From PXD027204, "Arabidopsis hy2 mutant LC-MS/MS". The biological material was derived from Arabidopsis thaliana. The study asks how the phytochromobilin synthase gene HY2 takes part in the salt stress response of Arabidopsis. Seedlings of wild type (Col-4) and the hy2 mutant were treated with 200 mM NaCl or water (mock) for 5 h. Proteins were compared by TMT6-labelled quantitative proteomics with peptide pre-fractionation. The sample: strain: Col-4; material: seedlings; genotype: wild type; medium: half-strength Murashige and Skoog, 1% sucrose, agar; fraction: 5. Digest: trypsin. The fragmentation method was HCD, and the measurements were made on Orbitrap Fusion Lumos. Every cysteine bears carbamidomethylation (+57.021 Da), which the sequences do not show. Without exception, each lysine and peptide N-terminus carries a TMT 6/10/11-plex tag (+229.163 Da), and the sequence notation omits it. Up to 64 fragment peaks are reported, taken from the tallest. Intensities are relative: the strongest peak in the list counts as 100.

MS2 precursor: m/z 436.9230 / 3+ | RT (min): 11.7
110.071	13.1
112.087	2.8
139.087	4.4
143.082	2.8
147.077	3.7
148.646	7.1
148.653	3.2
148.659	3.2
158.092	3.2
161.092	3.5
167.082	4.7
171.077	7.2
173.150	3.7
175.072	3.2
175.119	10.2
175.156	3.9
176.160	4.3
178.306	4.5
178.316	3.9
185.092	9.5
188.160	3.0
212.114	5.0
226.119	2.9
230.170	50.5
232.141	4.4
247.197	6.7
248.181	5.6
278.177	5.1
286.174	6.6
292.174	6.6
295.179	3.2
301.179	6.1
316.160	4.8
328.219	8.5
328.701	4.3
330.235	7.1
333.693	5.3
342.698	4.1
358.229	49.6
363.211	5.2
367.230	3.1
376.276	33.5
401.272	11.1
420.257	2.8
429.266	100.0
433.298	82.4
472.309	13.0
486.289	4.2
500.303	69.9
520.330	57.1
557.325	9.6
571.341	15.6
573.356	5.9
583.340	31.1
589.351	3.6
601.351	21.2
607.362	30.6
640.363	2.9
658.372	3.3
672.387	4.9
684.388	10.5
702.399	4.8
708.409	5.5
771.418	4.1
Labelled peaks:
- y1+, 376.28
- y2+, 433.30
- y3+, 520.33
- y4+, 607.36
- y5+, 708.41
- b1+, 358.23
- b2+, 429.27
- b3+, 500.30
- b4+, 601.35
- b5+, 702.40
- y4-H2O+, 589.35
- y4-H2O++, 295.18
- b4-H2O+, 583.34
- b5-H2O+, 684.39
- b6-H2O+, 771.42
- a1+, 330.24
- a2+, 401.27
- a3+, 472.31
- a4+, 573.36
- internal AA, 143.08
- internal SS-CO, 147.08
- internal SS, 175.07
- tag ion, 230.17
Peptide: QAATTSSGK
Estimated probability: 0.99
Calculated monoisotopic mass: 1307.7451 Da | Bond coverage: 8 of 8 | Source protein: Zinc finger CCCH domain-containing protein 33 (ZFN1, Q8GXX7) | Species: Arabidopsis thaliana